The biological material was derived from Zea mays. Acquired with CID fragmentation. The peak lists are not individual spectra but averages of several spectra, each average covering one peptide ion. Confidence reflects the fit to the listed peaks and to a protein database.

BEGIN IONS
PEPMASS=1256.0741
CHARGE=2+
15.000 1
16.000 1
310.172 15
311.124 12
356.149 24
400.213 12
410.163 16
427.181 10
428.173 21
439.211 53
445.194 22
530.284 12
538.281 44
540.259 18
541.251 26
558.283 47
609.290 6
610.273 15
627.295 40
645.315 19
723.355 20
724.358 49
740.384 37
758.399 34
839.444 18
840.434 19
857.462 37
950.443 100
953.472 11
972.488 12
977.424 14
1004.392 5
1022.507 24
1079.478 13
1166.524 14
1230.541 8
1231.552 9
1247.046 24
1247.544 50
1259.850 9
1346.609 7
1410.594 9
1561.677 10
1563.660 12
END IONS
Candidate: QASSAISIVDEEDSEPEWVEYK
P(correct): 0.99
Lower-ranked matches: none
Elemental formula: C109H163N25O43 | Intensity explained: 82% | Cleavages seen: 14 of 21
Peak labels:
m/z 310.172: y2
m/z 356.149: b4-H2O
m/z 427.181: b5-H2O
m/z 428.173: b5-NH3
m/z 439.211: y3
m/z 445.194: b5
m/z 530.284: a6
m/z 538.281: y4
m/z 540.259: b6-H2O
m/z 541.251: b6-NH3
m/z 558.283: b6
m/z 627.295: b7-H2O
m/z 645.315: b7
m/z 724.358: y5
m/z 740.384: b8-H2O
m/z 758.399: b8
m/z 839.444: b9-H2O
m/z 840.434: b9-NH3
m/z 857.462: b9
m/z 950.443: y7
m/z 972.488: b10
m/z 977.424: y16^2
m/z 1079.478: y8
m/z 1166.524: y9
m/z 1247.046: p-H2O^2
m/z 1247.544: p-NH3^2
m/z 1410.594: y11
m/z 1561.677: b15